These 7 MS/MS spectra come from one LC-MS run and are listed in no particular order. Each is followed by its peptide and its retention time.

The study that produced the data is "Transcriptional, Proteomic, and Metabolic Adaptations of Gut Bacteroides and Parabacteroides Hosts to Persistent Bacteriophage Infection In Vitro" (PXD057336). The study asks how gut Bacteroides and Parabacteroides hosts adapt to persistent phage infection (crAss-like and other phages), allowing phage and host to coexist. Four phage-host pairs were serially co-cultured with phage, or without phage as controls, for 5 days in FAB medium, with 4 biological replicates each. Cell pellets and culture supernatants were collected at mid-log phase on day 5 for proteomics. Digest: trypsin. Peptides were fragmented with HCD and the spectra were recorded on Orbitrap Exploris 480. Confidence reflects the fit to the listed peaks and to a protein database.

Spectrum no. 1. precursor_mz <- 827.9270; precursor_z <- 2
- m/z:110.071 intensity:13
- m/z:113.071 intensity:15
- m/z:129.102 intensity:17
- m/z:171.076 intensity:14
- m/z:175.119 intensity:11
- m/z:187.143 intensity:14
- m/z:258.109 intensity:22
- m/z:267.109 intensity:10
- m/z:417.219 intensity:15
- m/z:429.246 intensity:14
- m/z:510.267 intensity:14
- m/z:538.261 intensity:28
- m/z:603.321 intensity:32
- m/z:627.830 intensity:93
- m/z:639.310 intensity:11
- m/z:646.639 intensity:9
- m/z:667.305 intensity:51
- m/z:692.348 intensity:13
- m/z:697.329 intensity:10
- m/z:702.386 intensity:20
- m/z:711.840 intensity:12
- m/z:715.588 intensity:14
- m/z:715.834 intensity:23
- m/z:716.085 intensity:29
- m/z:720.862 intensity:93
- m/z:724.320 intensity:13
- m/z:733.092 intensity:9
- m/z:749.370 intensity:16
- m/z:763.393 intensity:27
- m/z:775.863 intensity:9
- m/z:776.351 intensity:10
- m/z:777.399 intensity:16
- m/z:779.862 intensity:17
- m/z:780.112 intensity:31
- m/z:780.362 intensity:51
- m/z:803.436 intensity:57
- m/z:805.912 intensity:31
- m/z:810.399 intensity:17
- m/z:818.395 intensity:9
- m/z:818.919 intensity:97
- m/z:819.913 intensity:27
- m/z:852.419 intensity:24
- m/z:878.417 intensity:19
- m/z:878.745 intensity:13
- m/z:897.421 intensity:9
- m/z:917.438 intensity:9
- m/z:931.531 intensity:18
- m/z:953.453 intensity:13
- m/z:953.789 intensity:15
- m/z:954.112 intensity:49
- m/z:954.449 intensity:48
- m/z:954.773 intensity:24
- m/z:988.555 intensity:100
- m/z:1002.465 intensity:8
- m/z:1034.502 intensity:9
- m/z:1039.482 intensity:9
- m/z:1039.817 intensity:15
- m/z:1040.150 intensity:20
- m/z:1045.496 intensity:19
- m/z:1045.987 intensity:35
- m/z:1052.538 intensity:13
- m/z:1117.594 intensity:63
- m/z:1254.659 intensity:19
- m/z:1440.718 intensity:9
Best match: TLGEHEGKTVSVNAGR, 99%
Peak labels: imm H = 110.071 | y1 = 175.119 | a2 = 187.143 | int. EH = 267.109 | y4 = 417.219 | a5 = 510.267 | b5 = 538.261 | y6 = 603.321 | y12^2 = 627.830 | a6 = 639.310 | b6 = 667.305 | y13^2 = 692.348 | y7 = 702.386 | y14^2 = 720.862 | b7 = 724.320 | y15^2 = 777.399 | y8 = 803.436 | precursor-H2O^2 = 818.919 | b8 = 852.419 | y9 = 931.531 | y10 = 988.555 | b10 = 1052.538 | y11 = 1117.594 | y12 = 1254.659 | y14 = 1440.718
RT (min): 35.9

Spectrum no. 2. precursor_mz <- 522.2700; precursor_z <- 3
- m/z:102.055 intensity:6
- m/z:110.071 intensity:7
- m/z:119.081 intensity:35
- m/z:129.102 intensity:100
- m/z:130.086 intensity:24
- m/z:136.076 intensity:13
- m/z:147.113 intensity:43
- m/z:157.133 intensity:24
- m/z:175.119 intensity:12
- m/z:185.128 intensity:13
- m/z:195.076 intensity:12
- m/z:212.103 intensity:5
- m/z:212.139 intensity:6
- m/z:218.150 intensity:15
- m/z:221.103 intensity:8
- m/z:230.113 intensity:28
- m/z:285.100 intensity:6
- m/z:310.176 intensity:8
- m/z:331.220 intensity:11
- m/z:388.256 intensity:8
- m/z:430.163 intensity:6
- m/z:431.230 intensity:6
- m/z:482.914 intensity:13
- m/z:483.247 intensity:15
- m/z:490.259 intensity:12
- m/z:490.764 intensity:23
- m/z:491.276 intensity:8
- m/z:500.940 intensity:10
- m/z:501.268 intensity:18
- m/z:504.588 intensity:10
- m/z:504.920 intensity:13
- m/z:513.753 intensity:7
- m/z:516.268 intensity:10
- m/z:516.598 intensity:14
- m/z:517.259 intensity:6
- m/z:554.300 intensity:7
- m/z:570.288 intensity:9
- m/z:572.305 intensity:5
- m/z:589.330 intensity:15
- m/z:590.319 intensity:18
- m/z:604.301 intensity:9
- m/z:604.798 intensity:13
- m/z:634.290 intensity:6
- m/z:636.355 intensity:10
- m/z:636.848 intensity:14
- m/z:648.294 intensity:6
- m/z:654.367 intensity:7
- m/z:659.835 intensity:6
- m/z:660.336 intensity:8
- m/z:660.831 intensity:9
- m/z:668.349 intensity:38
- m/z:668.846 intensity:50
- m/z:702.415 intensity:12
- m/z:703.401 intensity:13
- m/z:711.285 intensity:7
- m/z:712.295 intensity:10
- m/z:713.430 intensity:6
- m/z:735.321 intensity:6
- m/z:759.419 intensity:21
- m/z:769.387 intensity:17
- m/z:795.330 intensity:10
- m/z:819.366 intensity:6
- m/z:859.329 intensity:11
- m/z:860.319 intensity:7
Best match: TQKDM[Oxidation]DKLSNGLAK, 99%
Peak labels: y1-H2O = 129.102 | y1-NH3 = 130.086 | y1 = 147.113 | b2-H2O = 212.103 | y2 = 218.150 | b2 = 230.113 | y4 = 388.256 | precursor-CH4SO^3 = 500.940 | precursor-H2O^3 = 516.268 | precursor-NH3^3 = 516.598 | y6-NH3 = 572.305 | y6 = 589.330 | y11^2 = 604.301 | y11^2+i = 604.798 | y12-CH4SO^2 = 636.355 | y12-NH3^2 = 659.835 | y12-NH3^2+i = 660.336 | y12^2 = 668.349 | y12^2+i = 668.846 | y7 = 702.415
RT (min): 38.3

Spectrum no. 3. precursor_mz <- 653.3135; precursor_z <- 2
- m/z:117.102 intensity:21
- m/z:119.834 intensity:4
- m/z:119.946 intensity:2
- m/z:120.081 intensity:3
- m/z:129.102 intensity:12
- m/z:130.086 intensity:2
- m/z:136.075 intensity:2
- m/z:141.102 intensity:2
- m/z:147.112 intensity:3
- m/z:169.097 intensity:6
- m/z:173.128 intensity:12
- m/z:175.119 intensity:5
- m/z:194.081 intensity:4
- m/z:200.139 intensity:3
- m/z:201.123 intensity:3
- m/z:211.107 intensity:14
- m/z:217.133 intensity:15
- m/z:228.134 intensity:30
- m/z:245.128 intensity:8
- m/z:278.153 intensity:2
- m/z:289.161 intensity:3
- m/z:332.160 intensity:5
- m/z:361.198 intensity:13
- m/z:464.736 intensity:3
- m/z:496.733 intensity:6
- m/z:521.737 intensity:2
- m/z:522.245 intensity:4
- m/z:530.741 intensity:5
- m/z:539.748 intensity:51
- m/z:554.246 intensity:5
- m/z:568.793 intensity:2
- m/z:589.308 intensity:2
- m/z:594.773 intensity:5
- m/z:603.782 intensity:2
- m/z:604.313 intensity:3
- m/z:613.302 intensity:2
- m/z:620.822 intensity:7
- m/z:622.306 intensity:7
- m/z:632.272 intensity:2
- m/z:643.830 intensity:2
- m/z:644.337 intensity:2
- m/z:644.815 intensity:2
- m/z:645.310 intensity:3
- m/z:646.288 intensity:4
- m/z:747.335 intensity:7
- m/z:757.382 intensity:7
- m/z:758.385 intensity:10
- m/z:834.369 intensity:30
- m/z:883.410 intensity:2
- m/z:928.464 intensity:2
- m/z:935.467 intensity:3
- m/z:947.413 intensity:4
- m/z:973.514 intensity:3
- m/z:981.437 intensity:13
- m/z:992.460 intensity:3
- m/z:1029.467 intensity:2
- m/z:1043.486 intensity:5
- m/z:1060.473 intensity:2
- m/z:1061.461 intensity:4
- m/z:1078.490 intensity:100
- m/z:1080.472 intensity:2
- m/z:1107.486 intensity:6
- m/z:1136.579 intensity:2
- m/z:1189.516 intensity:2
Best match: VQPFSTNNENR, 99%
Peak labels: imm F = 120.081 | y1 = 175.119 | a2 = 200.139 | b2-NH3 = 211.107 | int. PF-CO = 217.133 | b2 = 228.134 | int. PF = 245.128 | y2 = 289.161 | int. PFS = 332.160 | y9-H2O^2 = 530.741 | y9^2 = 539.748 | y10-H2O^2 = 594.773 | y10^2 = 603.782 | y5 = 646.288 | y6 = 747.335 | y7 = 834.369 | y8 = 981.437 | y9-H2O = 1060.473 | y9-NH3 = 1061.461 | y9 = 1078.490 | y10-NH3 = 1189.516
RT (min): 41.8

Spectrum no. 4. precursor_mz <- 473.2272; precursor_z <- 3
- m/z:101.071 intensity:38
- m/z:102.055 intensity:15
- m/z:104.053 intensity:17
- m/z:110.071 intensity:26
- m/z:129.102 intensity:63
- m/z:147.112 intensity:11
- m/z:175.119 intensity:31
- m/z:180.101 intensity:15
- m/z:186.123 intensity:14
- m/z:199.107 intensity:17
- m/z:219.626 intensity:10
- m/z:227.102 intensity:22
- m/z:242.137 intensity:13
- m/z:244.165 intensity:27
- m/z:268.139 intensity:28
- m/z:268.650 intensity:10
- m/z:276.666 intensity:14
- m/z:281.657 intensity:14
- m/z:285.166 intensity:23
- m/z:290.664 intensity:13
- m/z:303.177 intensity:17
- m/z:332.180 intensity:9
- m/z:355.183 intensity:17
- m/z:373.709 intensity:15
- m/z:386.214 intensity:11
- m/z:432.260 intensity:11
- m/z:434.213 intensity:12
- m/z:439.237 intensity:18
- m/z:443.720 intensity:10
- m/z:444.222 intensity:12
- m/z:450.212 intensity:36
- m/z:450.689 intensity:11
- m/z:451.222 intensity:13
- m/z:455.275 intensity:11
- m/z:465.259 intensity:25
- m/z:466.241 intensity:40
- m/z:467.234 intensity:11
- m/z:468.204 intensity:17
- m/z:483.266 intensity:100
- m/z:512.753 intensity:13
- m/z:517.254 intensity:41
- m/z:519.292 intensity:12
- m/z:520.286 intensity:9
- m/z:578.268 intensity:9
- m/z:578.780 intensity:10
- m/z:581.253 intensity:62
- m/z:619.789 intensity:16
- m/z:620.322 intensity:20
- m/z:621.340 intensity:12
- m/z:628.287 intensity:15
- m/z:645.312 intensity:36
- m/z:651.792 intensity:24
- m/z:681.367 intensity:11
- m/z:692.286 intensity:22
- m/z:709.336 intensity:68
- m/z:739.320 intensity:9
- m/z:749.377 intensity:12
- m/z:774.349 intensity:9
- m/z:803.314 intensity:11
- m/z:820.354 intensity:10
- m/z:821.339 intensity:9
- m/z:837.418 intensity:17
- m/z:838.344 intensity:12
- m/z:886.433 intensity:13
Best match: QRPTPEQMM[Oxidation]QR, 85% or QRPTPEQM[Oxidation]MQR, 15%
Localization is not certain.
Peak labels (top candidate): a1 = 101.071 | imm E = 102.055 | imm M = 104.053 | y1 = 175.119 | int. PT = 199.107 | int. PE = 227.102 | b4^2 = 242.137 | b2-NH3 = 268.139 | b5-H2O^2 = 281.657 | b2 = 285.166 | b5^2 = 290.664 | y2 = 303.177 | b6^2 = 355.183 | y3-CH4SO = 386.214 | y3 = 450.212 | a4 = 455.275 | b4-H2O = 465.259 | b4-NH3 = 466.241 | y7^2 = 468.204 | b4 = 483.266 | y4-CH4SO = 517.254 | y4 = 581.253 | y10^2 = 645.312 | y5-NH3 = 692.286 | precursor^2 = 709.336 | y6-CH4SO = 774.349 | b7 = 837.418 | y6 = 838.344
RT (min): 34.2

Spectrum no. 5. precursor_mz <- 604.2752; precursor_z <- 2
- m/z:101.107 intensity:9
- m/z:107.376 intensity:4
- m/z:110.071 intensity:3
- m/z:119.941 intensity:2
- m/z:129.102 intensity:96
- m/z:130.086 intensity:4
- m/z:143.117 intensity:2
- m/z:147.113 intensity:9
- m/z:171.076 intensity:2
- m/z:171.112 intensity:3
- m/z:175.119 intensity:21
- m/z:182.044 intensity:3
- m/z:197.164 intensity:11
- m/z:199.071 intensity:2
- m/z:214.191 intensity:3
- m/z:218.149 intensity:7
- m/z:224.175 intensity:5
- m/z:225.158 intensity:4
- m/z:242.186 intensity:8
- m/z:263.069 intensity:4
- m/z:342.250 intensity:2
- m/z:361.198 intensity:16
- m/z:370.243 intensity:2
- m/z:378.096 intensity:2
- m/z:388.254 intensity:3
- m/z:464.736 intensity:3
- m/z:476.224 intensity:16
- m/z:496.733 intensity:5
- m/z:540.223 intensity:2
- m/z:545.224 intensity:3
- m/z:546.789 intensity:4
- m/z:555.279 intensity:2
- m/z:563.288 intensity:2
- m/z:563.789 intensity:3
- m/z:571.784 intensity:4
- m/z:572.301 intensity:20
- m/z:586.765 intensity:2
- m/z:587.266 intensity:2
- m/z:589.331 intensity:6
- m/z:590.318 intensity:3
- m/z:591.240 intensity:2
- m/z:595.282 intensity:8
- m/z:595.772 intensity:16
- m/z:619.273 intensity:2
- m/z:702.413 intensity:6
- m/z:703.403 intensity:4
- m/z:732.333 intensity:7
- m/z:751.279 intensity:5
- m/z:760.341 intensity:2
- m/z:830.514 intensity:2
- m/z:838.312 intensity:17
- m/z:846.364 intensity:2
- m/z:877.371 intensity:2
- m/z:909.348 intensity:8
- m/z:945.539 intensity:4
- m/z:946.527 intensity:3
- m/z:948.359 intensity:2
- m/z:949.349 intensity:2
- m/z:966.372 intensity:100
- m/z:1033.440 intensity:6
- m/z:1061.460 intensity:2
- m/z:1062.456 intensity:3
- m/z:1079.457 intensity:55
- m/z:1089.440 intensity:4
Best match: KLGASC[Carbamidomethyl]DWDR, 90%
Peak labels: a1 = 101.107 | int. LG-CO = 143.117 | int. LG = 171.112 | y1 = 175.119 | a2 = 214.191 | b2-H2O = 224.175 | b2-NH3 = 225.158 | b2 = 242.186 | a4 = 342.250 | b4 = 370.243 | y3 = 476.224 | b7 = 732.333 | y5 = 751.279 | y6 = 838.312 | y7 = 909.348 | y8-H2O = 948.359 | y8-NH3 = 949.349 | y8 = 966.372 | b9 = 1033.440 | y9 = 1079.457
Probably co-isolated: DM[Oxidation]DKLSNGLAK (2+), giving y1 = 147.113 | y2 = 218.149 | b2 = 263.069 | b3 = 378.096 | y4 = 388.254 | y6 = 589.331 | b5 = 619.273 | y7 = 702.413 | b8 = 877.371 | y9 = 945.539
RT (min): 40.6

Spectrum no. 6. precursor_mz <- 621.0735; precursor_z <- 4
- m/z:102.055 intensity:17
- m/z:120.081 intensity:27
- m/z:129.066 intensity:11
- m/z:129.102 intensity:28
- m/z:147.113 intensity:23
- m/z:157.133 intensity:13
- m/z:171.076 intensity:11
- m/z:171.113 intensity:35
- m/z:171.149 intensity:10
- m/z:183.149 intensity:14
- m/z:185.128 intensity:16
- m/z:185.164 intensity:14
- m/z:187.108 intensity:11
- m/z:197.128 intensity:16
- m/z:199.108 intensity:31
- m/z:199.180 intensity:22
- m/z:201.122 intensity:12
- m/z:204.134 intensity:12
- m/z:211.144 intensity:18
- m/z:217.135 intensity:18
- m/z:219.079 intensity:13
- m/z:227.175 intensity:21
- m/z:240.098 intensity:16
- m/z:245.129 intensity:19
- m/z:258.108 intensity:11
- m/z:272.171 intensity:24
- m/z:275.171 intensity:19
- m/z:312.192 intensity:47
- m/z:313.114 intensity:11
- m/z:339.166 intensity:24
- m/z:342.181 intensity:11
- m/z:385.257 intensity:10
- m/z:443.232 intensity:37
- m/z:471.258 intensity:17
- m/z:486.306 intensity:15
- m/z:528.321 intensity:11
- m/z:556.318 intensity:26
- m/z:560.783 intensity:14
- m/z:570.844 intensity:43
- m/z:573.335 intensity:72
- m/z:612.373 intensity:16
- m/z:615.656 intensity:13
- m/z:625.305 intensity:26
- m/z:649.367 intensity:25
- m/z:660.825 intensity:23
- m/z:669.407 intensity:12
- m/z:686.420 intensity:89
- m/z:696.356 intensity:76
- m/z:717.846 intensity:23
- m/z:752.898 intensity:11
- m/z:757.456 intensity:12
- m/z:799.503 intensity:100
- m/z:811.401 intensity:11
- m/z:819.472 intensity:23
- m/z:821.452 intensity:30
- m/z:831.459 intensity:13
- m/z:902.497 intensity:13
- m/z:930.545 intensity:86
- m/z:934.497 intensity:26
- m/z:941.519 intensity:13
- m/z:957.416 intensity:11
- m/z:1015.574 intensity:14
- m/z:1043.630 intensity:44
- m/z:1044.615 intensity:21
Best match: VDHKLEVPSDEANLDGLNFLAGK, 99%
Peak labels: imm E = 102.055 | imm F = 120.081 | y1-H2O = 129.102 | y1 = 147.113 | a2 = 187.108 | y2 = 204.134 | y3 = 275.171 | b10^2 = 560.783 | b11^2 = 625.305 | y6 = 649.367 | b12^2 = 660.825 | b13^2 = 717.846 | y8 = 819.472 | b7 = 821.452 | y9 = 934.497
Probably co-isolated: TPLMLLSTLPR (2+), giving b2 = 199.108 | y2 = 272.171 | b3 = 312.192 | y3 = 385.257 | b4 = 443.232 | y4 = 486.306 | b5 = 556.318 | y5 = 573.335 | y6 = 686.420 | y7 = 799.503 | y8 = 930.545 | y9 = 1043.630
RT (min): 93.5

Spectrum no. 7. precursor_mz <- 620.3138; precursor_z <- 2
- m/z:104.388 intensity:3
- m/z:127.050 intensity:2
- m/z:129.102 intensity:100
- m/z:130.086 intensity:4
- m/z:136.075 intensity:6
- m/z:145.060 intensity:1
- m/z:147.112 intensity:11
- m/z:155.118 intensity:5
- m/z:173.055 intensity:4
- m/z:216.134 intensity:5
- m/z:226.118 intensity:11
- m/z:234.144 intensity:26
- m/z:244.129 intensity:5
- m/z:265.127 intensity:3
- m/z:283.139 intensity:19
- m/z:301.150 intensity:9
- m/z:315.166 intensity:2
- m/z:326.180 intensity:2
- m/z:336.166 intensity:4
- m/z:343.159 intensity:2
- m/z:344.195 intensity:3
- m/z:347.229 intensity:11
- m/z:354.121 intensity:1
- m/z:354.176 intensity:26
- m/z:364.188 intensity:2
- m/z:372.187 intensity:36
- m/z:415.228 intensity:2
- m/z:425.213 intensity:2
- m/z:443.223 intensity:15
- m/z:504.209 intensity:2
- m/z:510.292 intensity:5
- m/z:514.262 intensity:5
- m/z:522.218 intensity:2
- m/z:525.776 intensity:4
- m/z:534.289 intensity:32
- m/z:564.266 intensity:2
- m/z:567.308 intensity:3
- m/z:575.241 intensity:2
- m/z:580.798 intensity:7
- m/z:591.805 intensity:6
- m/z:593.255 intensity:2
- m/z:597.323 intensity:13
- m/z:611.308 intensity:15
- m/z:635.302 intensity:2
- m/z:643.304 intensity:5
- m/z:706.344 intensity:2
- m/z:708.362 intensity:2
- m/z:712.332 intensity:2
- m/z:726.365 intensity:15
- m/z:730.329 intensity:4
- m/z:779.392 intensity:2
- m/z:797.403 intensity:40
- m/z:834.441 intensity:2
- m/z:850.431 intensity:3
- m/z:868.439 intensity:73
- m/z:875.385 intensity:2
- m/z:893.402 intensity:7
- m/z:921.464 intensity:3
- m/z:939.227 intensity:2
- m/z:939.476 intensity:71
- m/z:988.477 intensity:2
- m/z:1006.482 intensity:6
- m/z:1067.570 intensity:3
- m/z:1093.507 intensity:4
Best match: GDKAAAESYLSK, 99%
Peak labels: y1-H2O = 129.102 | y1-NH3 = 130.086 | imm Y = 136.075 | a2 = 145.060 | y1 = 147.112 | b2 = 173.055 | y2-H2O = 216.134 | y2 = 234.144 | int. DK = 244.129 | b3-H2O = 283.139 | b3 = 301.150 | int. DKA = 315.166 | int. AAAE = 343.159 | a4 = 344.195 | y3 = 347.229 | b4-H2O = 354.176 | int. SYL = 364.188 | b4 = 372.187 | a5 = 415.228 | b5-H2O = 425.213 | b5 = 443.223 | y4 = 510.292 | b6 = 514.262 | y10-NH3^2 = 525.776 | y10^2 = 534.289 | y11^2 = 591.805 | y5 = 597.323 | precursor-H2O^2 = 611.308 | b7 = 643.304 | y6-H2O = 708.362 | y6 = 726.365 | b8 = 730.329 | y7-H2O = 779.392 | y7 = 797.403 | y8-H2O = 850.431 | y8 = 868.439 | b9-H2O = 875.385 | b9 = 893.402 | y9-H2O = 921.464 | y9 = 939.476 | b10-H2O = 988.477 | b10 = 1006.482 | y10 = 1067.570 | b11 = 1093.507
RT (min): 38.8